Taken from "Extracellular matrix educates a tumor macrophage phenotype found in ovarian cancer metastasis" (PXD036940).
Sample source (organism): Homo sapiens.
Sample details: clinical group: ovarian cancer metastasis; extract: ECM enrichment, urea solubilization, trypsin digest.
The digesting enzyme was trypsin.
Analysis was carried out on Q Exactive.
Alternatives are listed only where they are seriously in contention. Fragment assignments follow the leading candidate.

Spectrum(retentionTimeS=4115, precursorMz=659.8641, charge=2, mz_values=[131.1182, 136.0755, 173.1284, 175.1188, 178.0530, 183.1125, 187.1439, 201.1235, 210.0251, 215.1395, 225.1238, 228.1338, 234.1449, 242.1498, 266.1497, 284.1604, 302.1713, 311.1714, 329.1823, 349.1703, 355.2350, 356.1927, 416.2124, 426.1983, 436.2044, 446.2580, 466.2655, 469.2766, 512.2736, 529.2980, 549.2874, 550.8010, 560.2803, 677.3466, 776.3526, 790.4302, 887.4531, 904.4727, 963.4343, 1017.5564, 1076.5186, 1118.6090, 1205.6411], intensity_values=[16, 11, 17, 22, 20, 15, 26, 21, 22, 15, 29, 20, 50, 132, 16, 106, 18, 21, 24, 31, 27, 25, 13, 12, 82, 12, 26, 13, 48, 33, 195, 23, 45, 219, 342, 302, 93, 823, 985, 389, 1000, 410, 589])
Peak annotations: 234.1449: y2, 349.1703: y3, 436.2044: y4, 549.2874: y5, 677.3466: y6, 790.4302: y7, 904.4727: y8, 1017.5564: y9, 1118.6090: y10, 1205.6411: y11, 201.1235: b2, 302.1713: b3, 529.2980: b5, 887.4531: y8-NH3, 550.8010: y10-H2O^2, 183.1125: b2-H2O, 284.1604: b3-H2O, 512.2736: b5-NH3, 173.1284: a2, 187.1439: int TL-CO, 215.1395: int TL, 228.1338: int LN, 242.1498: int IQ, 311.1714: int TLN-H2O, 329.1823: int TLN, 355.2350: int IQL, 356.1927: int NIQ, 416.2124: int STLN, 469.2766: int LNIQ
Proposed sequence: ISTLNIQLSDSK (prob. 99%)
Molecular formula: C56H99N15O21 | Calculated mass: 1317.7140 Da | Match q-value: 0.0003 | Taxon: Homo sapiens | Specificity: one end was not made by the enzyme